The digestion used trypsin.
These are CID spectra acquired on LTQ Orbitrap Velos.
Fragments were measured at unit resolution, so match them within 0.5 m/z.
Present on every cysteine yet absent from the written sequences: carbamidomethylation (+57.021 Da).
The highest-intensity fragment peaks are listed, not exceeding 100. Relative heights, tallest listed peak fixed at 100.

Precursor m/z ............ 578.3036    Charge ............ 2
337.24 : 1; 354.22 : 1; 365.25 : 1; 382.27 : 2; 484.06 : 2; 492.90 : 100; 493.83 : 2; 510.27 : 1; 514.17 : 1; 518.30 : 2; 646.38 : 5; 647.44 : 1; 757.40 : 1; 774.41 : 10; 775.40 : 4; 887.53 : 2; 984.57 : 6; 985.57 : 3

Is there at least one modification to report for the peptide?
No reportable modification.

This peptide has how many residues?
Residue count: 10.

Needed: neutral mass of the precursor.
Multiplying (m/z − 1.00728) by 2 gives a neutral mass of 1154.593 Da.

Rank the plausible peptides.
GNPIQQELEK (confidence 0.99)

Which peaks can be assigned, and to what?
518.30: y4, 646.38: y5, 774.41: y6, 887.53: y7, 984.57: y8, 492.90: y8++, 382.27: b4, 510.27: b5, 365.25: b4-NH3, 647.44: y5 M+1, 775.40: y6 M+1, 985.57: y8 M+1

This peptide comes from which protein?
P110 membrane protein (p110, Q600G1, Mesomycoplasma hyopneumoniae), residues 768 to 777.

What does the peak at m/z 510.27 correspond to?
The peak at m/z 510.27 comes from b5, that is, the first 5 residues (GNPIQ), charge 1+.

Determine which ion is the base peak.
At m/z 492.90: y8++, corresponding to the last 8 residues (PIQQELEK), charge 2+.

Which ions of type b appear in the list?
b4 and b5.